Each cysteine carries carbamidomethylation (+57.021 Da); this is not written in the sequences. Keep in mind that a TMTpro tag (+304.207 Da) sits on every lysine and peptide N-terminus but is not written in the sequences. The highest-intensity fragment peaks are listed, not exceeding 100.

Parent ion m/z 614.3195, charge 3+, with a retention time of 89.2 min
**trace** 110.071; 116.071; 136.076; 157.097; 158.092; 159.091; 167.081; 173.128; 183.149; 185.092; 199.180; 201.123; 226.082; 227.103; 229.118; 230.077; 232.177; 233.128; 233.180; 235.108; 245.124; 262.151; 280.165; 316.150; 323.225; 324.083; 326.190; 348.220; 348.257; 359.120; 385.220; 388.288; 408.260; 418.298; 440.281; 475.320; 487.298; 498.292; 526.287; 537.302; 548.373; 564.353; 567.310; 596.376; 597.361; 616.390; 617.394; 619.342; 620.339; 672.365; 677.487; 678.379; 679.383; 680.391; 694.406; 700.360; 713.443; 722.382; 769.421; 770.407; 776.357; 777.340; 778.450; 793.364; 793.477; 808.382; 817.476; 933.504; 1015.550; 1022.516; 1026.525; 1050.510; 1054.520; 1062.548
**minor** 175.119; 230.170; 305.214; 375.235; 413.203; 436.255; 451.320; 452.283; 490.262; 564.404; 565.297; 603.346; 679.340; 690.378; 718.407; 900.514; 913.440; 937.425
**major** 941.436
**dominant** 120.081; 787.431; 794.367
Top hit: MENDFLPSLDLSR (99%)
Error: +0.3 ppm
Share of listed intensity explained: 73%
Bond coverage: 12 of 12
From protein: Inositol polyphosphate 5-phosphatase OCRL (Ocrl, D3ZGS3)
Residues: 558-570
Measured neutral mass: 1839.937 Da
Order not fixed by the main ion series: none
Assignments:
- 120.081: imm(F)
- 157.097: int(PS-CO)
- 158.092: y1-NH3
- 167.081: int(PS-H2O)
- 173.128: int(SL-CO)
- 175.119: y1
- 185.092: int(PS)
- 201.123: int(SL)
- 229.118: int(LD)
- 230.077: int(ND)
- 245.124: y2-NH3
- 262.151: y2
- 305.214: intact tag
- 316.150: int(SLD)
- 359.120: int(END)
- 375.235: y3
- 408.260: a1
- 413.203: int(PSLD)
- 436.255: b1
- 490.262: y4
- 526.287: int(PSLDL)
- 537.302: a2
- 565.297: b2
- 603.346: y5
- 672.365: y6-H2O
- 679.340: b3
- 690.378: y6
- 769.421: y7-H2O
- 770.407: y7-NH3
- 776.357: b4-H2O
- 777.340: b4-NH3
- 787.431: y7
- 794.367: b4
- 900.514: y8
- 913.440: a5
- 941.436: b5
- 1026.525: a6
- 1054.520: b6

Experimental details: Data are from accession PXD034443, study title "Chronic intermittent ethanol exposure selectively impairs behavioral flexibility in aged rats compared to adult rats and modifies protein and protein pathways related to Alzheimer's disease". The material is from Rattus norvegicus. The sample: material: hippocampus; time: young adult (8 weeks old at start); tmt mix: ethanol gavage and water gavage rats; fraction: 24. Digestion of the proteins employed trypsin. Mass spectrometer used: Q Exactive HF.